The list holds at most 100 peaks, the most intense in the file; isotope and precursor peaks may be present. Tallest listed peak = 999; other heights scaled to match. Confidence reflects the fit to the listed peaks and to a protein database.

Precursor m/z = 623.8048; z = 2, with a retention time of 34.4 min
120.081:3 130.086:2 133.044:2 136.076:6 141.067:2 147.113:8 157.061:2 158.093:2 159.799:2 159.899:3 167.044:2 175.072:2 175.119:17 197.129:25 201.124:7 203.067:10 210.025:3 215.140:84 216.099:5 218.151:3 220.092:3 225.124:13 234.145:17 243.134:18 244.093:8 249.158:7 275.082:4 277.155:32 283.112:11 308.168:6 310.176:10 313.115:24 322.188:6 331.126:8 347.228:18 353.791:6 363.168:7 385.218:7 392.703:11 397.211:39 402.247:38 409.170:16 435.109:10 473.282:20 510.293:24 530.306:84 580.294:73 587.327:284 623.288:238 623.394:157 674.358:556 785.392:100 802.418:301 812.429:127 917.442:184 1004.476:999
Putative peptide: EISDQSGGAGGLR
Probability correct: 0.99
Formula: C49H83N17O21
Backbone bonds with an ion: 9 of 12
Source protein: Transmembrane emp24 domain-containing protein 10 (TMED10, P49755)
Position in protein: 59-71
Precursor neutral mass: 1245.595 Da
Cleavage: one end was not made by the enzyme
Stretches of unproven order: E1-I2, G10-L12
Fragment annotation:
m/z 158.093: y1-NH3
m/z 175.072: int. SD-CO
m/z 175.119: y1
m/z 201.124: int. IS
m/z 203.067: int. SD
m/z 215.140: a2
m/z 216.099: int. QS
m/z 225.124: b2-H2O
m/z 243.134: b2
m/z 244.093: int. DQ
m/z 313.115: int. SDQ-H2O
m/z 331.126: int. SDQ
m/z 385.218: y4-NH3
m/z 392.703: y9-H2O^2
m/z 402.247: y4
m/z 473.282: y5
m/z 530.306: y6
m/z 587.327: y7
m/z 674.358: y8
m/z 785.392: y9-NH3
m/z 802.418: y9
m/z 917.442: y10
m/z 1004.476: y11

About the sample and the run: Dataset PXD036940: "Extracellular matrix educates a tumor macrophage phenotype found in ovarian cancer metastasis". The biological material was derived from Homo sapiens. The study asks whether the tumor extracellular matrix directly educates tumor-associated macrophage phenotypes in ovarian cancer omental metastasis. Patient metastatic tissues were decellularized, and their ECM composition was profiled by ECM-focused proteomics; these profiles were grouped into ECM composition groups and related to disease score and immune cell counts. Monocytes were then cultured on the decellularized tissues. The sample: clinical group: ovarian cancer metastasis; extract: ECM enrichment, urea solubilization, trypsin digest. Digest: trypsin. Acquisition instrument: Q Exactive.